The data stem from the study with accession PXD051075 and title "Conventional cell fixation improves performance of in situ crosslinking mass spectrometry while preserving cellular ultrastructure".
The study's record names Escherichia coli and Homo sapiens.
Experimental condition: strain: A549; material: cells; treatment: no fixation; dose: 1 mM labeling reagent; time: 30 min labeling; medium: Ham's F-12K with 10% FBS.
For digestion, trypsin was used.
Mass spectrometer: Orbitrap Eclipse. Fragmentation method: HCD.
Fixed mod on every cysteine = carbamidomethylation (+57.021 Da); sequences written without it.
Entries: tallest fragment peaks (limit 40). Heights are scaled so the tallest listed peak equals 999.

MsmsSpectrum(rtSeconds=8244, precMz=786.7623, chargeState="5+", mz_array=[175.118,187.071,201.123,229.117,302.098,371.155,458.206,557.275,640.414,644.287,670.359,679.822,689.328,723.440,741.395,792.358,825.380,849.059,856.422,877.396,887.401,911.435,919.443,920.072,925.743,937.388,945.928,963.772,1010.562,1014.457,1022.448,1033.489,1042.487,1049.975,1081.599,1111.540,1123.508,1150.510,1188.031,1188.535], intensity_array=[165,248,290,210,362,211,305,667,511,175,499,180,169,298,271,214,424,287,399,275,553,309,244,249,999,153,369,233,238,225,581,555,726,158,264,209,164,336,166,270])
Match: SPCIVLADADLDN(deam)AVEFAHHGVFYHQGQCCIAASR
Conf.: 0.80
Runners-up: SPCIVLADADLDNAVEFAHHGVFYHQGQCCIAASR with an M+1 precursor - 0.05; anything else - 0.15
Deamidation and a 13C precursor both add about 1 Da.
Organism: Homo sapiens
Observed mass: 3928.775 Da
Fragment ions for the first candidate: 175.12 -> y1 | 1022.45 -> y9 | 1150.51 -> y10 | 644.29 -> y11^2 | 877.40 -> y15^2 | 945.93 -> y16^2 | 1014.46 -> y17^2 | 1049.98 -> y18^2 | 1123.51 -> y19^2 | 1188.03 -> y20^2 | 792.36 -> y20^3 | 825.38 -> y21^3 | 849.06 -> y22^3 | 887.40 -> y23^3 | 925.74 -> y24^3 | 458.21 -> b4 | 557.28 -> b5 | 670.36 -> b6 | 741.40 -> b7 | 856.42 -> b8 | 1042.49 -> b10 | 187.07 -> int. AD | 201.12 -> int. DL-28 | 229.12 -> int. DL | 302.10 -> int. DAD | 1188.54 -> y20^2 M+1